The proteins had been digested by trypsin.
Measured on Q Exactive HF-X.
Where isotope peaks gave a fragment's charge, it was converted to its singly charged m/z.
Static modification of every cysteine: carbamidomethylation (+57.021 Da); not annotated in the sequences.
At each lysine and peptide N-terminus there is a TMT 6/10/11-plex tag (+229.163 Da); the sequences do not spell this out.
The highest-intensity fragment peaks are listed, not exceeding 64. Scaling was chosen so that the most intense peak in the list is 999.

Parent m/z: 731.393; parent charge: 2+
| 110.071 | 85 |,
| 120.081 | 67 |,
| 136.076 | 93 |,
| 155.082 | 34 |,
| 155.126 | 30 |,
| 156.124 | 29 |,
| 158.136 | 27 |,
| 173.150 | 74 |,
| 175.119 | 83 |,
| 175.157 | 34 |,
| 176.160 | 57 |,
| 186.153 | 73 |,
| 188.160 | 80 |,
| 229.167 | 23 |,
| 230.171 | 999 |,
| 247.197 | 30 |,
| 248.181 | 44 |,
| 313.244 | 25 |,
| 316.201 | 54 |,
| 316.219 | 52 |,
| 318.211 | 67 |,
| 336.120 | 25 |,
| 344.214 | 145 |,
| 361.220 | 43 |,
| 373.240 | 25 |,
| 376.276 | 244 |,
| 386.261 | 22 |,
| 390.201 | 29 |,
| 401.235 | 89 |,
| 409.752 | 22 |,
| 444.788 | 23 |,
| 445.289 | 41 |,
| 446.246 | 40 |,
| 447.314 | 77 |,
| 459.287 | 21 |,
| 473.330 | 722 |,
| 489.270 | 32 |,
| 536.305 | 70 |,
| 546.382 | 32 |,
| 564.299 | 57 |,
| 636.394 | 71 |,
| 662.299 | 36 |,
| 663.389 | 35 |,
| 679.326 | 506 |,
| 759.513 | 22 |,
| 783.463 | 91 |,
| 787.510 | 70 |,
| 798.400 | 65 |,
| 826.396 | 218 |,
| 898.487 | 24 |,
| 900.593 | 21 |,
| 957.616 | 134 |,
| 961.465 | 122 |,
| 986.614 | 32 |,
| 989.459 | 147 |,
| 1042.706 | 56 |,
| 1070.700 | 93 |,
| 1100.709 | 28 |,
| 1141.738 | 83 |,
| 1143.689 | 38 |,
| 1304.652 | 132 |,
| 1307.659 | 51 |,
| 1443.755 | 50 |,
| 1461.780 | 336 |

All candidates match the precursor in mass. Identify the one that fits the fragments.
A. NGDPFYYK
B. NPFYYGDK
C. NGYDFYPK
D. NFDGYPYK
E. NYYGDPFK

Answer: C
b and y ion matches: 3 for A, 2 for B, 11 for C, 4 for D and 2 for E.

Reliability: confident, 99%
Labelled peaks:
  376.276 y1
  473.330 y2
  636.394 y3
  783.463 y4
  898.487 y5
  344.214 b1
  401.235 b2
  564.299 b3
  679.326 b4
  826.396 b5
  989.459 b6
  662.299 b4-NH3
  316.219 a1
  373.240 a2
  536.305 a3
  798.400 a5
  961.465 a6
  1461.780 p
  336.120 internal-GYD
  120.081 immonium F
  136.076 immonium Y
  230.171 cleaved tag